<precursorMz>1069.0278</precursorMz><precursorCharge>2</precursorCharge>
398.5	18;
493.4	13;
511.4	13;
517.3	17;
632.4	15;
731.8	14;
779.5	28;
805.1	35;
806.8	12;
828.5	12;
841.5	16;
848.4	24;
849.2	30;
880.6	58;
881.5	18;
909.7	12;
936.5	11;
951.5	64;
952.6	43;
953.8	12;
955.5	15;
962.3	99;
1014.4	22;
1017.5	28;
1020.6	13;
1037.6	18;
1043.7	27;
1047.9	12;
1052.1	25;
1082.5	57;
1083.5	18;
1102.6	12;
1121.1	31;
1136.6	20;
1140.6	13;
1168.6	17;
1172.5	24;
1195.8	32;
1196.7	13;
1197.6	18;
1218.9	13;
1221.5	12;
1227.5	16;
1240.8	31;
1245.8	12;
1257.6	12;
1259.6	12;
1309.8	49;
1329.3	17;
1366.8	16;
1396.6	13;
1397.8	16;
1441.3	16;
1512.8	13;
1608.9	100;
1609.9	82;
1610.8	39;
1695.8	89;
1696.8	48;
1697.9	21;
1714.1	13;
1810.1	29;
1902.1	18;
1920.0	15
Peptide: TIGGISPDSNLMATFDEGIAK (prob. 0.99)
Modified residues: none; Elemental formula: C92H149N23O33S; Calculated monoisotopic mass: 2136.0409 Da; Mass error: +0.1 ppm; Matched intensity: 58%; Cleavages seen: 13 of 20; Measured neutral mass: 2136.041 Da; Order taken from the database: T1-I2, G3-I5, P7-D8, E17-I19, A20-K21
Fragment matches: 511.4 -> b6-H2O; 517.3 -> y5; 632.4 -> y6; 779.5 -> y7; 805.1 -> y15(2+); 828.5 -> b9; 880.6 -> y8; 881.5 -> y8 13C; 951.5 -> y9; 952.6 -> y9 13C; 962.3 -> y19(2+); 1037.6 -> b11-H2O; 1082.5 -> y10; 1083.5 -> y10 13C; 1168.6 -> b12-H2O; 1195.8 -> y11; 1196.7 -> y11 13C; 1257.6 -> b13; 1309.8 -> y12; 1396.6 -> y13; 1608.9 -> y15; 1609.9 -> y15 13C; 1695.8 -> y16; 1696.8 -> y16 13C; 1902.1 -> b19-H2O; 1920.0 -> b19

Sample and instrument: Organisms in this study: Bathymodiolus thermophilus and Bathymodiolus azoricus. The proteins were cleaved with trypsin. Fragments were measured at unit resolution, so match them within 0.5 m/z.